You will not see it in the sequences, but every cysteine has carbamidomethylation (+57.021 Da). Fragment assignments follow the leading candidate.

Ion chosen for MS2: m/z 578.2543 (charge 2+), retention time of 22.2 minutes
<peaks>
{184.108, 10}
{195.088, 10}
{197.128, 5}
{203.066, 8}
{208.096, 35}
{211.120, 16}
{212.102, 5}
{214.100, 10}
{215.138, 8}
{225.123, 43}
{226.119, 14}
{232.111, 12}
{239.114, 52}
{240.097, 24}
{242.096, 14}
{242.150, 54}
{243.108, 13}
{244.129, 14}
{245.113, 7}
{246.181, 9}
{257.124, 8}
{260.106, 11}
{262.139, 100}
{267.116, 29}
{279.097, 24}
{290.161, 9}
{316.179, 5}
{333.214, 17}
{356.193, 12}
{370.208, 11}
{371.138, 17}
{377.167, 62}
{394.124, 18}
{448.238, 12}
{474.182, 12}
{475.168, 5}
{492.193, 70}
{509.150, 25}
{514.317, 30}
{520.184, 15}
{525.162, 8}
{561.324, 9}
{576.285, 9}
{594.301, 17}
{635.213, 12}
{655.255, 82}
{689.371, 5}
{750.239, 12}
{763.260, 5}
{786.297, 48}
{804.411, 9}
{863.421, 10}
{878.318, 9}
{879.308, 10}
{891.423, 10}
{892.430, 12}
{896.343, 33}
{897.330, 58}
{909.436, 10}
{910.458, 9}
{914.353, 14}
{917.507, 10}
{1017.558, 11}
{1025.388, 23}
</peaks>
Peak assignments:
mz,ion
262.14,y2
655.26,y5
492.19,y4
377.17,y3
897.33,y7-NH3
242.15,b2
786.30,y6
225.12,b2-NH3
896.34,y7-H2O
509.15,int. YDDD
279.10,int. YD
1025.39,y8-NH3
394.12,int. YDD
244.13,y2-H2O
914.35,y7
232.11,int. QM-CO
474.18,y4-H2O
260.11,int. QM
370.21,b3
257.12,int. QQ
525.16,int. MYDD
245.11,y2-NH3
475.17,y4-NH3
What it could be:
1) LQQMYDDDK: 0.99
Mods: none | Molecular formula: C48H74N12O19S | Error: +2.3 ppm | Bonds covered: 6 of 8 | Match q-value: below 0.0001 | Source protein: Uncharacterized protein (LMXM_07_0960, E9ALB3) | Protein positions: 332-340 | Organism: Leishmania mexicana | Measured neutral mass: 1154.494 Da | Order not fixed by the main ion series: L1-Q2, D8-K9
Another precursor seems to contribute: HTLNQIDSVK (2+, m/z 577.81): b2 239.11, y2 246.18, y3 333.21, y4 448.24, y5 561.32, b5 594.30, b8 909.44, y9 1017.56

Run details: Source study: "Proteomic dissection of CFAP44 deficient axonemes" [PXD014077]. Taxonomy: Leishmania mexicana MHOM/GT/2001/U1103. The sample: strain: MHOM/GT/2001/U1103 Cas9 T7; material: flagellar skeletons (axonemes) of promastigotes; genotype: parental (Cas9 T7); extract: detergent- and salt-insoluble flagellar skeleton fraction. Proteins were subjected to digestion with trypsin. Spectra were acquired by HCD fragmentation; the instrument was Q Exactive.